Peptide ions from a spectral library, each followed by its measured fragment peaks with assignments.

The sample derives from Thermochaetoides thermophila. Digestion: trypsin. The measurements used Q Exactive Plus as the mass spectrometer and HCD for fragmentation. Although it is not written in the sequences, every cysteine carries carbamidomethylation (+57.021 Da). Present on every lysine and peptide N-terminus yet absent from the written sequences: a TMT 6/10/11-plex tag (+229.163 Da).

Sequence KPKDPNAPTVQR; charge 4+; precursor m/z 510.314
141.102 2
175.119 4 y(1)
204.134 4
216.134 2
230.170 5 intact tag
237.167 7
248.180 2
261.155 8
280.219 5
294.217 5 b(1)++
300.676 3 y(5)++
360.223 2
360.710 2
362.264 3
376.275 4
385.925 13
386.259 100 b(4)+++
410.234 2
426.281 2
447.293 2
456.624 8 b(6)+++
470.972 4
473.327 24
480.303 7 b(7)+++
487.278 3
489.793 2
490.043 1
497.318 2
499.823 2
500.323 5
501.326 7
501.827 10
503.293 3 y(4)
505.811 2 prec-H2O++++
506.059 4 prec-NH3++++
506.309 4 prec-NH3++++ iso1
546.337 3 b(9)+++
570.345 2 internal PKD
572.323 4
578.886 6 b(4)++
588.354 1
600.345 12 y(5)
612.345 6
622.039 2
627.375 2
627.708 6
628.377 10
628.711 14
641.343 2
651.356 2
659.355 8
669.367 15 y(10)-NH3++
675.385 2
684.434 3 b(6)++
705.954 2
719.952 3 b(7)++
726.411 6 y(11)++
730.427 2
740.412 2
758.424 5
815.446 4
865.438 2
882.478 46 y(8)
1055.509 1
P(correct): 99%

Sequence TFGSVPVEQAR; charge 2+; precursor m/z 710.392
112.087 4 immonium R-NH3
158.092 6 y(1)-NH3
169.133 5 internal VP-CO
173.149 6
173.470 8
175.118 33 y(1)
176.159 6
188.159 5
197.128 6 internal VP
229.129 8 y(2)-NH3
230.170 48 intact tag
240.097 4
246.155 6 y(2)
248.180 7
287.190 7
303.222 16 a(1)
326.170 13 internal PVE
331.217 39 b(1)
339.176 4
340.160 4
343.252 5
357.188 6 y(3)-NH3
374.213 28 y(3)
376.274 3
409.734 6
414.289 5
450.289 7 a(2)
454.229 9 internal PVEQ
469.203 3
478.285 13 b(2)
486.229 3 y(4)-NH3
503.256 4 y(4)
525.265 5 internal PVEQA
535.306 9 b(3)
594.344 6 a(4)
604.327 6 b(4)-H2O
622.339 44 b(4)
639.345 3
682.350 19 y(6)-NH3
688.373 13
693.413 23 a(5)
699.378 51 y(6)
701.387 28 prec-H2O++
703.397 12 b(5)-H2O
720.401 5
721.406 100 b(5)
798.446 11 y(7)
818.459 4 b(6)
885.476 13 y(8)
889.530 5 a(7)
917.528 23 b(7)
942.498 40 y(9)
1018.575 4 a(8)
1046.570 27 b(8)
1089.566 57 y(10)
1174.628 9 b(9)
1190.614 36
1226.617 4
1244.633 6
1245.647 12
1247.637 7
1261.650 25
1262.650 90
1265.660 69
P(correct): 99%

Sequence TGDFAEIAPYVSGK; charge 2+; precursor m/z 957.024
106.335 6
106.340 5
106.391 6
106.395 5
110.070 6
120.080 4 immonium F
136.075 7 immonium Y
138.054 3
141.101 3
173.149 5
173.461 7
173.470 27
175.118 5
188.159 3
230.170 56 intact tag
248.180 16
261.122 4 internal PY
301.207 3
303.221 4 a(1)
331.216 10 b(1)
365.238 3
376.274 22 y(1)
388.239 5 b(2)
392.223 3
433.296 20 y(2)
503.265 71 b(3)
520.328 42 y(3)
545.299 5
619.396 14 y(4)
650.335 17 b(4)
693.376 5 a(5)
721.371 20 b(5)
725.395 5
782.461 5 y(5)
822.418 14 a(6)
849.412 6
850.412 82 b(6)
878.506 4
879.512 100 y(6)
935.008 4
935.506 13 a(7)
945.486 3 b(7)-H2O
948.020 16 prec-H2O++
949.538 4
950.549 57 y(7)
962.505 5
963.497 55 b(7)
1006.539 5 a(8)
1033.540 3
1034.534 60 b(8)
1063.631 18 y(8)
1079.562 3
1131.584 4 b(9)
1192.682 11 y(9)
1263.712 8 y(10)
1294.646 7 b(10)
1393.719 11 b(11)
1394.705 6
1410.782 21 y(11)
1525.807 3 y(12)
1684.883 3
1755.905 5
1757.917 8
1758.925 12
P(correct): 99%